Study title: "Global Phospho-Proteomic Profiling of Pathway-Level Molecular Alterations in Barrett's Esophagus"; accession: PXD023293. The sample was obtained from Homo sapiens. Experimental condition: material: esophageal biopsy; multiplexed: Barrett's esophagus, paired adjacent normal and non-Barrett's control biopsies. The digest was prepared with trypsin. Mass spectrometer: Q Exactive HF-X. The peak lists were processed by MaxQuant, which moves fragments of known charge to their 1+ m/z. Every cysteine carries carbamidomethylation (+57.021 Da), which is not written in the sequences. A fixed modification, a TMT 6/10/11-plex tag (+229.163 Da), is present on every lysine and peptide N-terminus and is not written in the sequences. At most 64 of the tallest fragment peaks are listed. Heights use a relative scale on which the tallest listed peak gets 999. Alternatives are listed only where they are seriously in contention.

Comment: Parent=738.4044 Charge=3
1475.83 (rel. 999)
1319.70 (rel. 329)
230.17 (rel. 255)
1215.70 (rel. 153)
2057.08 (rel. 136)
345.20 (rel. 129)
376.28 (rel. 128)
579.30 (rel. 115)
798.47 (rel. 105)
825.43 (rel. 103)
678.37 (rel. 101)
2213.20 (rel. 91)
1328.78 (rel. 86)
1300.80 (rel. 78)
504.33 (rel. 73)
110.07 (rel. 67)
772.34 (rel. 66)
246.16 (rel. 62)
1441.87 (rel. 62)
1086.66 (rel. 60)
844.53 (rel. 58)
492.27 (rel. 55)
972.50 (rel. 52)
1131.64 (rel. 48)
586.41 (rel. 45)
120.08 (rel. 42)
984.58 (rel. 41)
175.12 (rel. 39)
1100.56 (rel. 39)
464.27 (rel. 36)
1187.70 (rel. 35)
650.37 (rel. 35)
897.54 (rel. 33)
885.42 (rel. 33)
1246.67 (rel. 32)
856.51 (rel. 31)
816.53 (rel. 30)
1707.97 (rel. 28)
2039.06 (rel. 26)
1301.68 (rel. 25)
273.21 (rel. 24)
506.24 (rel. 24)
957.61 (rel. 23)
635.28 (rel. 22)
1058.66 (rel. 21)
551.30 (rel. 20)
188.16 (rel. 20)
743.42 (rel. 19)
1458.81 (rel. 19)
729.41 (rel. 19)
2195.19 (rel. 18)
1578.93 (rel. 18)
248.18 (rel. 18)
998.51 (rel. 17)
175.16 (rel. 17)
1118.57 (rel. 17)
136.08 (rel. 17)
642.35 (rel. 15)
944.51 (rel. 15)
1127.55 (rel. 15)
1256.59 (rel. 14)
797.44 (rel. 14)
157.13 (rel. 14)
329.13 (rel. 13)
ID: KQELEEILHEMEAR
Chance of being right: 99%
Formula: C90[13C]8H163N23[15N]2O30S | Monoisotopic mass: 2212.1927 Da | Precursor error: -0.6 ppm | Intensity explained: 31% | Cleavages seen: 10 of 13 | From protein: Myosin-11 (MYH11, P35749)
Fragment annotation:
mz,ion
175.12,y1
246.16,y2
506.24,y4
635.28,y5
772.34,y6
885.42,y7
998.51,y8
1127.55,y9
1256.59,y10
844.53,b3
957.61,b4
1086.66,b5
1215.70,b6
1328.78,b7
1441.87,b8
1578.93,b9
1707.97,b10
816.53,a3
1058.66,a5
1187.70,a6
1300.80,a7
2213.20,parent
110.07,immonium H
230.17,cleaved tag